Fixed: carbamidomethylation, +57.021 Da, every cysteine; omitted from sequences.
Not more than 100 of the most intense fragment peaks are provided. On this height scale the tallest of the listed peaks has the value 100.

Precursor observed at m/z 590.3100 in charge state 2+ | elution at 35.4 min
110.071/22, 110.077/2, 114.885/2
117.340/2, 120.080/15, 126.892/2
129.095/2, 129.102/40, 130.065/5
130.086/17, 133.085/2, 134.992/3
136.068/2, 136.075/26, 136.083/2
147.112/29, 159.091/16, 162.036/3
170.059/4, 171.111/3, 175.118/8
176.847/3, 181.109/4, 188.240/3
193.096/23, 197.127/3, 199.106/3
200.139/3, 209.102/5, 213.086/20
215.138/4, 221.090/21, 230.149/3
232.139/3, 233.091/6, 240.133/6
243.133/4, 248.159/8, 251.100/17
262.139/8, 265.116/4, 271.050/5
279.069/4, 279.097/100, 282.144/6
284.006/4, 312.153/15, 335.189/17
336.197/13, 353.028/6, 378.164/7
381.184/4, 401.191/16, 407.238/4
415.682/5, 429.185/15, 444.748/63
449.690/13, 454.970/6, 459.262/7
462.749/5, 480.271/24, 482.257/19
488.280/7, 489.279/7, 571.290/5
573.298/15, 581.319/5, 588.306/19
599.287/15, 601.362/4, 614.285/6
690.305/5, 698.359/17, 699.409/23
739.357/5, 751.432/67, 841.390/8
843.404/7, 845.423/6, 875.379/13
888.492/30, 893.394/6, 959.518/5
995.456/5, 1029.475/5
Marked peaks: y7 = 751.432 | y8 2+ = 444.748 | y1-H2O = 129.102 | y8 = 888.492 | y1 = 147.112 | Y immonium = 136.075 | y9 2+ = 480.271 | a2 = 193.096 | H immonium = 110.071 | b2 = 221.090 | y4 = 482.257 | y3 = 335.189 | b7 = 698.359 | y1-NH3 = 130.086 | a4 = 401.191 | F immonium = 120.080 | b6 = 599.287 | b4 = 429.185 | y2 = 248.159 | b8 = 845.423 | y9 = 959.518 | y5 = 581.319 | int AH = 209.102 | int AH-CO = 181.109 | int HGLV = 407.238 | y2-H2O = 230.149 | int GL = 171.111
Shortlist:
- GYAHGLVFSTK (almost certain)
Elemental formula: C55H82N14O15
Calculated monoisotopic mass: 1178.6084 Da
Precursor mass error: -2.5 ppm
Intensity explained: 52%

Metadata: This sample is of Homo sapiens origin. Peptides were fragmented with HCD.